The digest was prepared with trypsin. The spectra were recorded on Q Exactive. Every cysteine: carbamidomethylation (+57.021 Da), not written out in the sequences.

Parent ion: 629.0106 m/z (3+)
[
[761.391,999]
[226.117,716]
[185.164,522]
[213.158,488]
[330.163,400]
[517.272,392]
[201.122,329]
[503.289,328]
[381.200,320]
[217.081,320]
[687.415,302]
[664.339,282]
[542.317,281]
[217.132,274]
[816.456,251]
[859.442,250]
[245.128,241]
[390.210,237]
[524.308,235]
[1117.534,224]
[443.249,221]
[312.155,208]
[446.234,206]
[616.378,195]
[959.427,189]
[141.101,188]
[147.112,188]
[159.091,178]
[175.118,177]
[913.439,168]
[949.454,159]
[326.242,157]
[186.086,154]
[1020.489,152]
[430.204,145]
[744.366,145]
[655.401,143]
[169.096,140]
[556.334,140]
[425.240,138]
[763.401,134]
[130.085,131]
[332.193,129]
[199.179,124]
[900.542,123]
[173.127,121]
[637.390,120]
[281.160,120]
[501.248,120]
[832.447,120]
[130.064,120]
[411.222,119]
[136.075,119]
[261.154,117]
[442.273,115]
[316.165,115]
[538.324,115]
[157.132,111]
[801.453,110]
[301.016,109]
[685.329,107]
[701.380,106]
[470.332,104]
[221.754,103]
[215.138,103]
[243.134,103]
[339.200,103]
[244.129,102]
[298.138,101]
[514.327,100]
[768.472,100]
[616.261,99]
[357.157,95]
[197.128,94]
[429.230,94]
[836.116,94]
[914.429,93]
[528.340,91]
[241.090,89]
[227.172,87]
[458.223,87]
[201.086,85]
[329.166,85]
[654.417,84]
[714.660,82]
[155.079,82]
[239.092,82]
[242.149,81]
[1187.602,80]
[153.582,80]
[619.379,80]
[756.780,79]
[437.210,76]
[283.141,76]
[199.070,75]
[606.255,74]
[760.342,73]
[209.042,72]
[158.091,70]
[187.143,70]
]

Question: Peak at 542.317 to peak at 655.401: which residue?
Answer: Gap: 113.084 | Match: leucine or isoleucine (L/I) | Residue mass: 113.084

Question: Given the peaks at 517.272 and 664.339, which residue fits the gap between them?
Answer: Gap of 147.067 observed, consistent with residue mass 147.068 for phenylalanine (F).

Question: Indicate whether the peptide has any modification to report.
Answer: Negative.

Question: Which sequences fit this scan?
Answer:
1. VLLSEILPAGMPFANANK - confident

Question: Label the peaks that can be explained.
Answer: 130.085 is y1-NH3, 147.112 is y1, 185.164 is a2, 213.158 is b2, 226.117 is PAG internal, 244.129 is y2-NH3, 261.154 is y2, 312.155 is LSE-H2O internal, 316.165 is PFA internal, 326.242 is b3, 330.163 is LSE internal, 332.193 is y3, 339.200 is LPAG internal, 357.157 is PAGM internal, 381.200 is y7++, 430.204 is PFAN internal, 443.249 is LLSE internal, 446.234 is y4, 501.248 is PFANA internal, 517.272 is y5, 524.308 is b5-H2O, 542.317 is b5, 637.390 is b6-H2O, 655.401 is b6, 664.339 is y6, 744.366 is y7-NH3, 761.391 is y7, 949.454 is y9, 1020.489 is y10, 1117.534 is y11

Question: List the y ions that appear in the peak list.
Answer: y1, y2, y3, y4, y5, y6, y7, y9, y10 and y11.

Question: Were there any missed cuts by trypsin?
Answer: None.